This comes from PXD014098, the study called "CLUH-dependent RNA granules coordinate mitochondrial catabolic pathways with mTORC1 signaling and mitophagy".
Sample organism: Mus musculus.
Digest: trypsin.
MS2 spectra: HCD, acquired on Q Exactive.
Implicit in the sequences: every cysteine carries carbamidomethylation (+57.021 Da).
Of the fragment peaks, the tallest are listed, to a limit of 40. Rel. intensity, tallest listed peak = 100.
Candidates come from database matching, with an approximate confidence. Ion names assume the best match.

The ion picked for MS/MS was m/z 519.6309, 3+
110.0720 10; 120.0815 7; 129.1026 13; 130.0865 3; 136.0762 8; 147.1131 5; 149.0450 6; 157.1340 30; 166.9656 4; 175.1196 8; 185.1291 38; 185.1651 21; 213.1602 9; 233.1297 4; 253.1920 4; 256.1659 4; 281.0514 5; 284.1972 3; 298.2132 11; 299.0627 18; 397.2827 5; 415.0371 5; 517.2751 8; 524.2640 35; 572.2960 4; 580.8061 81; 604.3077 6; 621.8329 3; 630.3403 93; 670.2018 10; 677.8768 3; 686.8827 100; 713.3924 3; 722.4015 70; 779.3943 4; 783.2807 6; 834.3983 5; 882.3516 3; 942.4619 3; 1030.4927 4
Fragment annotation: a2 (157.13), y1 (175.12), b2 (185.13), internal-IV-CO (185.17), internal-IV (213.16), internal-AIV (284.20), b3 (298.21), b4 (397.28), y5 (517.28), y10++ (524.26), y11-NH3++ (572.30), y11++ (580.81), y6 (604.31), y12-NH3++ (621.83), y12++ (630.34), y13-H2O++ (677.88), y13++ (686.88), y14-H2O++ (713.39), y14++ (722.40), y8 (834.40), y10-NH3 (1030.49)
Possible identities:
  IAIVLGRTESPSASR (firm)
PTMs: none
Monoisotopic mass: 1555.8682 Da
Mass error: +1.7 ppm
Explained intensity: 82%
Bond coverage: 9 of 14
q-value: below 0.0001
Protein: Acyl-CoA dehydrogenase family member 11 (Acad11, Q80XL6)
Protein's organism: Mus musculus